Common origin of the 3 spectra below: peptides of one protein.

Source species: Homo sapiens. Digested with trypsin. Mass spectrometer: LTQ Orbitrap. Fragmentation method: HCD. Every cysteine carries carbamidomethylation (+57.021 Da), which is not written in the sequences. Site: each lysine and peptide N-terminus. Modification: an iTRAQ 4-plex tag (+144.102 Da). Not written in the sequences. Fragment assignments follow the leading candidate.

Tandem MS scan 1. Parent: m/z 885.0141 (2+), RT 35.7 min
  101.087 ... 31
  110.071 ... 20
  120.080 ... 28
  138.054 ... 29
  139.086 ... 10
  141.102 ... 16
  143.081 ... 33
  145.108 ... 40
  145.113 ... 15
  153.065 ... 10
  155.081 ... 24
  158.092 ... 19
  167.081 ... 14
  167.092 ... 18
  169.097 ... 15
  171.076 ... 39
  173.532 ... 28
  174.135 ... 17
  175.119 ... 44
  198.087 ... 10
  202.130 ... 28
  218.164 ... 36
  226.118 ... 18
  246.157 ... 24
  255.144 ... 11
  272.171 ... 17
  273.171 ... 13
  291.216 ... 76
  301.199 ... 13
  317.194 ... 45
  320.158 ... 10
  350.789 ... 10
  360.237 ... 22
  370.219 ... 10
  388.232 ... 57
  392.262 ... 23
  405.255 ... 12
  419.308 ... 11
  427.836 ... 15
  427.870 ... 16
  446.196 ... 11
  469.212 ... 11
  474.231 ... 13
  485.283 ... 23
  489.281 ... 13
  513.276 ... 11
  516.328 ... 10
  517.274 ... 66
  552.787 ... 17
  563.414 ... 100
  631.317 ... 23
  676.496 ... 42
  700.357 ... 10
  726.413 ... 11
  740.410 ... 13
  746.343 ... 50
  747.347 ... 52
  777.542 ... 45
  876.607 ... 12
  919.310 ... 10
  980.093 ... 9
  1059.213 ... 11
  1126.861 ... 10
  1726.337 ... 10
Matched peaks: 291.22 (y1 +K) | 563.41 (y2 +K) | 676.50 (y3 +L) | 777.54 (y4 +T) | 876.61 (y5 +V) | 246.16 (b1 +T) | 317.19 (b2 +A) | 388.23 (b3 +A) | 517.27 (b4 +E) | 631.32 (b5 +N) | 746.34 (b6 +D) | 370.22 (b3-H2O) | 218.16 (a1) | 360.24 (a3) | 489.28 (a4) | 143.08 (internal AA) | 120.08 (immonium F) | 145.11 (whole tag)
Sequence: TAAENDFVTLKK
Certainty: high
Also possible: none in contention

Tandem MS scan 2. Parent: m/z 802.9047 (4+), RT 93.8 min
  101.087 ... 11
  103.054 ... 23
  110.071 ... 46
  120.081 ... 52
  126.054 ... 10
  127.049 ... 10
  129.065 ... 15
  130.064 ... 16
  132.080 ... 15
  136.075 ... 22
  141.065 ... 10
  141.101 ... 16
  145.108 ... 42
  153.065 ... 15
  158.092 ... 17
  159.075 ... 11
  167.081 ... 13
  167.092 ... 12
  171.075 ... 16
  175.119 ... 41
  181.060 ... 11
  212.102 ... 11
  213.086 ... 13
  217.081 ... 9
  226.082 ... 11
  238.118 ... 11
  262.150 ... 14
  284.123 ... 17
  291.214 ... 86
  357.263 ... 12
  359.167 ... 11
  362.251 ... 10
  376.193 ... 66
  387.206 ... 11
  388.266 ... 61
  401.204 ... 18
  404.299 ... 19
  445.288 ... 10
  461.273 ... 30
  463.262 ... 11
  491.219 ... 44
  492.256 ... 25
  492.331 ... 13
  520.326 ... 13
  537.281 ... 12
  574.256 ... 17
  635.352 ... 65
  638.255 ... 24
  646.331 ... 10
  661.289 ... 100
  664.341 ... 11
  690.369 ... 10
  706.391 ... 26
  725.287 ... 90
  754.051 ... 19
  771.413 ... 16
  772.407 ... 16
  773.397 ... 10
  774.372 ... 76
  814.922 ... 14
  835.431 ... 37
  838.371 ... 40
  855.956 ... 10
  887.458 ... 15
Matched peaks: 175.12 (y1 +R) | 262.15 (y2 +S) | 376.19 (y3 +N) | 491.22 (y4 +D) | 638.26 (y5 +M[+15.9949]) | 725.29 (y6 +S) | 838.37 (y7 +L) | 357.26 (b2 +VL) | 520.33 (b3 +Y) | 635.35 (b4 +D) | 706.39 (b5 +A) | 835.43 (b6 +E) | 771.41 (b12++) | 814.92 (b13++ +S) | 158.09 (y1-NH3) | 359.17 (y3-NH3) | 574.26 (y5-CH4SO) | 661.29 (y6-CH4SO) | 774.37 (y7-CH4SO) | 887.46 (y8-CH4SO) | 492.33 (a3) | 401.20 (internal AEIS) | 110.07 (immonium H) | 136.08 (immonium Y) | 145.11 (whole tag)
Sequence: VLYDAEISQIHQSVTDTNVILSM[+15.9949]DNSR
Certainty: high
Also possible: none in contention

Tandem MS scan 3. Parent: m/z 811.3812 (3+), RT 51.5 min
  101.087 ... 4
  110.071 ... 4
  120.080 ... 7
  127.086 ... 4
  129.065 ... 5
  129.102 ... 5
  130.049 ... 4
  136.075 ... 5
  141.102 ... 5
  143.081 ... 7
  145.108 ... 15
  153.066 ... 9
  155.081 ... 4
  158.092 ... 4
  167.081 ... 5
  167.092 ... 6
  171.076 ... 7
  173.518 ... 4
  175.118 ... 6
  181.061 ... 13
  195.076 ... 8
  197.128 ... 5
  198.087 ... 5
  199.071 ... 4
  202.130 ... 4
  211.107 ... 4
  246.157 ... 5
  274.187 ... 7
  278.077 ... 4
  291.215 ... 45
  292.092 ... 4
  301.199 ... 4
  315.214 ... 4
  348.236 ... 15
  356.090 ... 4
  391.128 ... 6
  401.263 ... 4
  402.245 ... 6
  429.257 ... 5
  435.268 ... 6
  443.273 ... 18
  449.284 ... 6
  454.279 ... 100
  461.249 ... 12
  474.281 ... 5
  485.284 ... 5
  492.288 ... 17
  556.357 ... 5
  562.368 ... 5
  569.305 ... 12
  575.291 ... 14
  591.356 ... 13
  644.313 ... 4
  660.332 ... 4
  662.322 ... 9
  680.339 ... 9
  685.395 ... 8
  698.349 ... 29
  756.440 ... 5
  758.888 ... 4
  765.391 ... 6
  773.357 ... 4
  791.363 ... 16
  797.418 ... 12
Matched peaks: 291.22 (y1 +K) | 454.28 (y2 +Y) | 569.31 (y3 +D) | 698.35 (y4 +E) | 797.42 (y5 +V) | 246.16 (b1 +T) | 461.25 (b3 +SQ) | 575.29 (b4 +N) | 662.32 (b5 +S) | 791.36 (b6 +E) | 274.19 (y1-NH3) | 680.34 (y4-H2O) | 644.31 (b5-H2O) | 773.36 (b6-H2O) | 391.13 (internal M[+15.9949]QD) | 136.08 (immonium Y) | 145.11 (whole tag)
Sequence: TSQNSELNNM[+15.9949]QDLVEDYK
Certainty: high
Also possible: none in contention

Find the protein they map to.
Keratin, type II cytoskeletal 2 epidermal (KRT2, P35908).

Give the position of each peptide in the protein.
TSQNSELNNMQDLVEDYK (248-265), TAAENDFVTLKK (276-287), VLYDAEISQIHQSVTDTNVILSMDNSR (315-341).

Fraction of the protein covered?
Covered: 57 of 639 residues = 9%.